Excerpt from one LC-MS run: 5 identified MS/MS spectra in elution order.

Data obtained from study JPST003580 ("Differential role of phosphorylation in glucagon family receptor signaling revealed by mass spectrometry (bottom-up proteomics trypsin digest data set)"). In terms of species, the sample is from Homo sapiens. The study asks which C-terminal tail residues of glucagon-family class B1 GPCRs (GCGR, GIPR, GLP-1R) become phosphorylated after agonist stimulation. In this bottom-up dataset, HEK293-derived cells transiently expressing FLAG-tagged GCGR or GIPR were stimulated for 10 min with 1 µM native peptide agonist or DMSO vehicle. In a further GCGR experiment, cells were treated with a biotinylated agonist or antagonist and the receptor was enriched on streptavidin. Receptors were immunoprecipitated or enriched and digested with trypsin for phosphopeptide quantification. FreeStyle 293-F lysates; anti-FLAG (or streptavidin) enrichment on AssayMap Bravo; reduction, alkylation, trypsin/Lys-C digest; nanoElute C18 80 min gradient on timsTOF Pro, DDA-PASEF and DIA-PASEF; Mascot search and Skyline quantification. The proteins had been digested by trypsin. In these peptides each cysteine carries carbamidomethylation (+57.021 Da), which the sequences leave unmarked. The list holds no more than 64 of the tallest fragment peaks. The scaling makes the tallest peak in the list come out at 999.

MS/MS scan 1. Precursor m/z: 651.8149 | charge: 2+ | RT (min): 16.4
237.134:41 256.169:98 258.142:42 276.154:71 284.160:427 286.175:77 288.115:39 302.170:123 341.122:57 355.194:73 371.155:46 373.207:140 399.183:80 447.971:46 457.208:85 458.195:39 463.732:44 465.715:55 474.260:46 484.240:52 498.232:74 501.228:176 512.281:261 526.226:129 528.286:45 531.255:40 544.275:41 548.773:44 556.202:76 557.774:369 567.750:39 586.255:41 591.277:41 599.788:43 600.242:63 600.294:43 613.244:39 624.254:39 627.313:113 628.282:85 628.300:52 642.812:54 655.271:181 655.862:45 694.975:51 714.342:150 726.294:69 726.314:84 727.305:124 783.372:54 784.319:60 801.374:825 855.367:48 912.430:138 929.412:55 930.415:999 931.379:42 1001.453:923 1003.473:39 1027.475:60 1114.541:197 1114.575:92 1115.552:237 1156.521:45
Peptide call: STLAESSDHVEK (prob. 0.99)
Modifications: none | Chemical formula: C53H87N15O23 | From protein: Integrator complex assembly factor BRAT1 (BRAT1, Q6PJG6) | Protein positions: 786-797 | Neutral mass: 1301.615 Da
Marked peaks: internal HV (237.134), y2-H2O (258.142), y2 (276.154), b3-H2O (284.160), internal TLA (286.175), b3 (302.170), b4-H2O (355.194), b4 (373.207), y8++ (465.715), b5-H2O (484.240), y9++ (501.228), y4 (512.281), y10-H2O++ (548.773), y10++ (557.774), y11-NH3++ (599.788), y11-NH3++ isotope (600.294), y5 (627.313), p-H2O++ (642.812), y6 (714.342), y7-H2O (783.372), y7 (801.374), y8 (930.415), y9 (1001.453), b10 (1027.475), y10 (1114.541), y10 isotope (1115.552), b11 (1156.521)

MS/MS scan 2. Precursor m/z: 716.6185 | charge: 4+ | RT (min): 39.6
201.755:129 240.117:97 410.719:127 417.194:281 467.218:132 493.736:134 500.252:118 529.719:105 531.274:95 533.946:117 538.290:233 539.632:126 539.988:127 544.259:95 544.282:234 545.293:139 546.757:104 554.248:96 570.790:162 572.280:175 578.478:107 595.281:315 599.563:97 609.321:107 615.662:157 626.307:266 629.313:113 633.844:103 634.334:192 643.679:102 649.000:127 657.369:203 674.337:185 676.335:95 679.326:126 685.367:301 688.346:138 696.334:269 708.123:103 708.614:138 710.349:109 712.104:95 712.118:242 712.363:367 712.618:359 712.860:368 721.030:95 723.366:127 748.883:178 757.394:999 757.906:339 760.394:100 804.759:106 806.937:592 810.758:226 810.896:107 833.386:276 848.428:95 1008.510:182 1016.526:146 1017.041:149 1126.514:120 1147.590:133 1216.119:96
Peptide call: LGYTHLYSSTQVSVRPLQHTQYER (prob. 0.90)
Modifications: none | Chemical formula: C127H195N37O39 | From protein: Dolichyl-diphosphooligosaccharide--protein glycosyltransferase 48 kDa subunit (DDOST, P39656) | Protein positions: 397-420 | Neutral mass: 2862.445 Da
Marked peaks: y6++ (417.194), y3 (467.218), y13+++ (538.290), a5 (544.282), b5 (572.280), y4 (595.281), b11++ (626.307), y16+++ (643.679), a6 (657.369), b6 (685.367), y23++++ (688.346), y5 (696.334), b13-H2O++ (710.349), p-H2O++++ (712.118), p-NH3++++ (712.363), p-NH3++++ isotope (712.618), b19+++ (723.366), y12-NH3++ (748.883), y12++ (757.394), y13++ (806.937), y6 (833.386), b7 (848.428), y17++ (1008.510)

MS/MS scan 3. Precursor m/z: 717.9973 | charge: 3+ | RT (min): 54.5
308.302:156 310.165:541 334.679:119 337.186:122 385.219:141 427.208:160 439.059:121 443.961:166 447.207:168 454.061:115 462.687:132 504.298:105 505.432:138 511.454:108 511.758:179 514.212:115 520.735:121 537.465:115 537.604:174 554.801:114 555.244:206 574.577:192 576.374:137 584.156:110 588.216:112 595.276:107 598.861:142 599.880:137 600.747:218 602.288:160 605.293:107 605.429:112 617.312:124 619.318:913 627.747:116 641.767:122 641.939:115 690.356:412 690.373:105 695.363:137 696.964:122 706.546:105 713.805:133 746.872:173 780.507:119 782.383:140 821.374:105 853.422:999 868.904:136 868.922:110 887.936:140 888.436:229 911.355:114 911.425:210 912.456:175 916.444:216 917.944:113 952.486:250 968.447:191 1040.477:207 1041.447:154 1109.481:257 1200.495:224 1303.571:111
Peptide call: RLDYFSEECVYAPEAFR (prob. 0.99)
Modifications: only the fixed ones | Chemical formula: C97H138N24O30S | From protein: Cytoplasmic tRNA 2-thiolation protein 1 (CTU1, Q7Z7A3) | Protein positions: 229-245 | Neutral mass: 2150.970 Da
Marked peaks: y5++ (310.165), b3 (385.219), y7++ (427.208), b7-H2O++ (447.207), b8++ (520.735), b9++ (600.747), y5-NH3 (602.288), y5 (619.318), b10-NH3++ (641.767), y6 (690.356), b5 (695.363), b6 (782.383), y7 (853.422), b7 (911.425), y8 (952.486), b8 (1040.477), b9 (1200.495)

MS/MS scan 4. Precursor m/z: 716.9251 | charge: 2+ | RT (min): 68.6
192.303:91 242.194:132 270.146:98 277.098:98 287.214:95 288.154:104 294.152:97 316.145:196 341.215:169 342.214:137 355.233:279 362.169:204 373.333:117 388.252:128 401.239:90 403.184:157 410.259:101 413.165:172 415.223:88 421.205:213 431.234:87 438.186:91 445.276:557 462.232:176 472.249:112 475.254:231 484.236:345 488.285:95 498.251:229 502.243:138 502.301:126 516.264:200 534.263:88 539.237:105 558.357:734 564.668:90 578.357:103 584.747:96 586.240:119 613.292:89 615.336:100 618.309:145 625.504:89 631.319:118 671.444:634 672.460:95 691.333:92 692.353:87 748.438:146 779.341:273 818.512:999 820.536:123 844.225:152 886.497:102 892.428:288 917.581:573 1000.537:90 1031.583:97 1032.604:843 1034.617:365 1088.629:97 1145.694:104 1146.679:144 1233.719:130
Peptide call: LSSLDVFIIGAVAK (prob. 0.99)
Modifications: none | Chemical formula: C67H113N15O19 | From protein: Peroxisomal membrane protein PMP34 (SLC25A17, O43808) | Protein positions: 200-213 | Neutral mass: 1431.836 Da
Marked peaks: b3-H2O (270.146), b3 (288.154), internal IGAV (341.215), internal IIGA (355.233), internal DVF (362.169), y4 (388.252), b4 (401.239), internal SSLD (403.184), y5 (445.276), internal LDVF (475.254), b5-H2O (498.251), b5 (516.264), y6 (558.357), b6 (615.336), y7 (671.444), y8 (818.512), y9 (917.581), y10 (1032.604), y11 (1145.694)

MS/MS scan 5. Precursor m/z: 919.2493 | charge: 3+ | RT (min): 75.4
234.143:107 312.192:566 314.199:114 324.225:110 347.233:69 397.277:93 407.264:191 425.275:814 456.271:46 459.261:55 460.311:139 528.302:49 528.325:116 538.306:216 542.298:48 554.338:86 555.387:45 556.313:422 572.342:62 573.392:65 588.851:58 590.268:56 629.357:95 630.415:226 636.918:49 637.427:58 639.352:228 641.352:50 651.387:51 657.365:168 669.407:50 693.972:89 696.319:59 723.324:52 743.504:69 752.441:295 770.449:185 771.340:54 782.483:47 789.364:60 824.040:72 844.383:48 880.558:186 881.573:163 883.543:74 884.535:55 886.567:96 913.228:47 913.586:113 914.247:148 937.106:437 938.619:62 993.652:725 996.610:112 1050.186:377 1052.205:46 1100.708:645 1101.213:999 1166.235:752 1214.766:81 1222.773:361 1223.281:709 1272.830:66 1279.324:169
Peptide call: TPILMTILINFLIFIRILGILLSK (prob. 0.99)
Modifications: none | Chemical formula: C135H231N29O29S | From protein: Gastric inhibitory polypeptide receptor (GIPR, P48546) | Protein positions: 301-324 | Neutral mass: 2754.726 Da
Marked peaks: y2 (234.143), b3 (312.192), internal PIL (324.225), y3 (347.233), a4 (397.277), b4-H2O (407.264), b4 (425.275), internal ILMT (459.261), y4 (460.311), b5-H2O (538.306), y5-H2O (555.387), b5 (556.313), y5 (573.392), y6 (630.415), y11++ (636.918), b6-H2O (639.352), b6 (657.365), y7 (743.504), b7-H2O (752.441), b7 (770.449), y15++ (880.558), b8 (883.543), p-H2O+++ (913.228), p-NH3+++ (913.586), y16++ (937.106), y17++ (993.652), b9 (996.610), y18++ (1050.186), y19++ (1100.708), y19++ isotope (1101.213), y20++ (1166.235), y21++ (1222.773), y21++ isotope (1223.281), y11 (1272.830), y22++ (1279.324)